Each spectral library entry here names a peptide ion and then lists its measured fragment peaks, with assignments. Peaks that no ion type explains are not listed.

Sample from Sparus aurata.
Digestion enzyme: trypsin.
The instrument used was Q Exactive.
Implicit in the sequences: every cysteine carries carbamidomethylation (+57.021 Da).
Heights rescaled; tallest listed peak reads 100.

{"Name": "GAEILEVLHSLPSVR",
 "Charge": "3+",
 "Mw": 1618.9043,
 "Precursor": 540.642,
 "peak_list": [[129.0658,82,"b2"],[175.1183,18,"y1"],[215.1385,37,"int EI-CO"],[243.1332,32,"int EI"],[251.1501,24,"int LH"],[258.1078,49,"b3"],[342.2032,22,"int LEV"],[398.2271,20,"y7^2"],[458.2690,41,"y4"],[568.8224,19,"y10^2"],[571.3521,20,"y5"],[625.3650,31,"y11^2"],[658.3878,95,"y6"],[795.4465,100,"y7"],[908.5285,31,"y8"]]}
P(correct): 99%